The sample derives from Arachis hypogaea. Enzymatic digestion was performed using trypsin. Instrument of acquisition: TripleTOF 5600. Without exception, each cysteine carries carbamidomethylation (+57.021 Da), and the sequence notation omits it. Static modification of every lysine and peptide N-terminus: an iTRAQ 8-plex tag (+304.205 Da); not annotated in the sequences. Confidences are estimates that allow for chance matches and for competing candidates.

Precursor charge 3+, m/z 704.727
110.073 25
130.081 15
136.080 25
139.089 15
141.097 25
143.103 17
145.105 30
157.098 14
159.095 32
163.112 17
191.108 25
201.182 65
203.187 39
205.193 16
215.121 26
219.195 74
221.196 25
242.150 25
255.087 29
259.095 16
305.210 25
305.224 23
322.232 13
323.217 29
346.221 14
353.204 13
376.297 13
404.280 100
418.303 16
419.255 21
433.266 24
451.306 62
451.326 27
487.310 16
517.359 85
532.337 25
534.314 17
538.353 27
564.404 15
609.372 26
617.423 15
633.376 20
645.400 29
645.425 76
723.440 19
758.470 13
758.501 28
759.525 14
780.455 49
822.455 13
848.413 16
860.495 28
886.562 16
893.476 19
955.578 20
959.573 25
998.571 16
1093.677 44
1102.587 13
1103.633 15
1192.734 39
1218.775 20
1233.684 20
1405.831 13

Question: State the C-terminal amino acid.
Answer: Lysine, i.e. K.

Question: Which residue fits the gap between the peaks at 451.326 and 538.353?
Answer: A residue mass of 87.032, that of serine (S), matches the observed gap of 87.027.

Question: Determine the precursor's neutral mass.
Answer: Taking the proton mass 1.00728 off the m/z and then multiplying by 3 gives 2111.159 Da.

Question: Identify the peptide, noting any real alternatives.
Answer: VIQLQSEMVGNASK (confidence 99%)

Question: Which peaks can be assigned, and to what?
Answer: {"451.326": "y1", "538.353": "y2", "723.440": "y4", "780.455": "y5", "404.280": "b1", "517.359": "b2", "645.425": "b3", "758.501": "b4", "886.562": "b5", "1233.684": "b8", "955.578": "b6-18", "617.423": "a3"}